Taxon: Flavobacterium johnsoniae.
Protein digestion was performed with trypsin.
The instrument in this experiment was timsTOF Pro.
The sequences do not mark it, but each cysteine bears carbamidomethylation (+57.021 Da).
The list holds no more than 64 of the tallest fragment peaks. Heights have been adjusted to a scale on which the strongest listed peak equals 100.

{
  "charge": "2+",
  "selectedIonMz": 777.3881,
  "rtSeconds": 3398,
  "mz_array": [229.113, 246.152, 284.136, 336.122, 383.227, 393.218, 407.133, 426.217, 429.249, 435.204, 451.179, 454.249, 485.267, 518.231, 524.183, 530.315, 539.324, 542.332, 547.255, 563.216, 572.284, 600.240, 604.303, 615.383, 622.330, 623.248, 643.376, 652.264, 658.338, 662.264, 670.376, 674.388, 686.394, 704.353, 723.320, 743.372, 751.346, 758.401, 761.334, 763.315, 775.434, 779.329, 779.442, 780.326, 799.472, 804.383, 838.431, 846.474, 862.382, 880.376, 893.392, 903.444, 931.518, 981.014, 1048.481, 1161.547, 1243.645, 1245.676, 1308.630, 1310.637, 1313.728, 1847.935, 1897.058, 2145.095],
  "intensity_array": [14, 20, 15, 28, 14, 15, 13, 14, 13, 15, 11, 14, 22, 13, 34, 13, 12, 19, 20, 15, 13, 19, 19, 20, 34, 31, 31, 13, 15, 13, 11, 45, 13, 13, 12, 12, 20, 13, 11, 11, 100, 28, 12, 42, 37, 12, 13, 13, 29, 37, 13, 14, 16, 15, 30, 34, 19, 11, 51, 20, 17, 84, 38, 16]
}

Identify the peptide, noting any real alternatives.
* GDGMYVGVTPALFIN (confidence 0.99)

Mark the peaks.
| m/z | ion |
|---|---|
| 383.227 | internal-TPAL |
| 393.218 | y3+ |
| 429.249 | internal-PALF |
| 524.183 | b5+ |
| 542.332 | internal-PALFI |
| 623.248 | b6+ |
| 662.264 | b7-H2O+ |
| 674.388 | y6+ |
| 751.346 | a8+ |
| 758.401 | y7-NH3+ |
| 761.334 | b8-H2O+ |
| 775.434 | y7+ |
| 779.329 | b8+ |
| 862.382 | b9-H2O+ |
| 880.376 | b9+ |
| 931.518 | y9+ |
| 1048.481 | b11+ |
| 1161.547 | b12+ |
| 1308.630 | b13+ |

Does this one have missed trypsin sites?
No.

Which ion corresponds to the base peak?
Assignment for m/z 775.434: y7+, i.e. the last 7 residues (TPALFIN), charge 1+.